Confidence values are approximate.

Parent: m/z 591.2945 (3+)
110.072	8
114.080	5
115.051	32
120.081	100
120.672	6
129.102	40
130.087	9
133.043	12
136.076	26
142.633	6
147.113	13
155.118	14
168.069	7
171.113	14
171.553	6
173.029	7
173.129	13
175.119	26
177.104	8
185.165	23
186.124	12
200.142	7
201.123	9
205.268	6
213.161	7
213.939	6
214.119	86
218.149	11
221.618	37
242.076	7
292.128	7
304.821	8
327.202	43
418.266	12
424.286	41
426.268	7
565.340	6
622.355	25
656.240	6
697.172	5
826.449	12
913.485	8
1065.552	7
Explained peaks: 147.113 y(1) | 218.149 y(2) | 418.266 y(4) | 622.355 y(6) | 826.449 y(8) | 913.485 y(9) | 115.051 b(1) | 214.119 b(2) | 327.202 b(3) | 426.268 b(4) | 129.102 y(1)-H2O | 130.087 y(1)-NH3 | 201.123 y(2)-NH3 | 186.124 a(2) | 185.165 internal VL-CO | 213.161 internal VL | 292.128 internal SGF | 120.081 Imm-F | 133.043 Imm-C(cam)
Best match: (+43.01)-AVLVTGC(+57.02)DSGFGFSLAK - 0.99
Mods: carbamylation on the N-terminus and carbamidomethylation on C7 | Formula: C78H122N20O25S | Precursor error: +0.3 ppm | Explained intensity: 62% | Backbone bonds with an ion: 10 of 16 | Protein match: D-beta-hydroxybutyrate dehydrogenase, mitochondrial (BDH1, Q02338) | Position in protein: 57-73 | Species: Homo sapiens | Measured neutral mass: 1770.862 Da

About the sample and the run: The biological source of the sample is Homo sapiens. Conditions of this sample: material: liver tissue; method: LC-MS/MS, Q Exactive HF. Enzyme: trypsin. Fragmentation type: HCD.